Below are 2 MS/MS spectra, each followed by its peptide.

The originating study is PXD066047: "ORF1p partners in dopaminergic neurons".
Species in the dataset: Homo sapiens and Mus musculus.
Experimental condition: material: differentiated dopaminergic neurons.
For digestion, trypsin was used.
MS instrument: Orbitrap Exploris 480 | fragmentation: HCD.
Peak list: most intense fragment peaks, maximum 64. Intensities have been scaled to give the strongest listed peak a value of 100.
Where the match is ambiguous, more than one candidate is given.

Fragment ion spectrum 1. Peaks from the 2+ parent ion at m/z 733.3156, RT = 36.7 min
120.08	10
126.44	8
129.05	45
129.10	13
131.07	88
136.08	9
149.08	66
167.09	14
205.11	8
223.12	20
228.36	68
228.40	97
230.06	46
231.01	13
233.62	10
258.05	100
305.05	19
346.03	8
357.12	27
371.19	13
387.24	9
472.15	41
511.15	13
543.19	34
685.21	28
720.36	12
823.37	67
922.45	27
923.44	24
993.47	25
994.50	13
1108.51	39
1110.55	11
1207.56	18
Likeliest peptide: [Gln->pyro-Glu]-QMNDAHHGGWTTK, 0.90
Theoretical neutral mass: 1464.6204 Da | Bond coverage: 3 of 12 | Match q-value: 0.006 | Observed mass: 1464.617 Da | Stretches of unproven order: Q1-N3, H6-K13
Marked peaks: y1-H2O at 129.10 | b3 at 357.12 | b4 at 472.15 | b5 at 543.19 | y8 at 923.44 | y9 at 994.50

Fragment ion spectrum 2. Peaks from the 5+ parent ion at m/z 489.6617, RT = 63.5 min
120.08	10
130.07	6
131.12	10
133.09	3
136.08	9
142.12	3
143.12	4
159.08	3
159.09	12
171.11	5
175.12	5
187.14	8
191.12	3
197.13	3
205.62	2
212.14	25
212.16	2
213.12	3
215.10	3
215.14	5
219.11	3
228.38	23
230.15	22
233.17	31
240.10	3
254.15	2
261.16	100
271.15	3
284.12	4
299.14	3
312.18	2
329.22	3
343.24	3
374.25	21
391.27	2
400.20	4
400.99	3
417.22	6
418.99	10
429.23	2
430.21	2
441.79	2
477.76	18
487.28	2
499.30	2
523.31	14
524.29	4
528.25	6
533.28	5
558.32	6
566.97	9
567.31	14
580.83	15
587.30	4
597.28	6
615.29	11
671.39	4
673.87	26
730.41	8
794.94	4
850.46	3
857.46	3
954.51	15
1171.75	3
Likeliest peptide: RNEQSLQEIWDYVKRPNLR, 0.99
Theoretical neutral mass: 2443.2720 Da | Bond coverage: 12 of 18 | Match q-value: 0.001 | Observed mass: 2443.272 Da | Stretches of unproven order: R1-N2, L6-Q7, V13-R15, P16-L18
Marked peaks: Imm-Y at 136.08 | Imm-W at 159.09 | y1 at 175.12 | b2 at 271.15 | b5-H2O 2+ at 299.14 | b3 at 400.20 | y7 2+ at 441.79 | y11 3+ at 487.28 | y4 at 499.30 | y8 2+ at 523.31 | b4 at 528.25 | y9 2+ at 580.83 | b5-H2O at 597.28 | b5 at 615.29 | y10 2+ at 673.87 | y11 2+ at 730.41 | y12 2+ at 794.94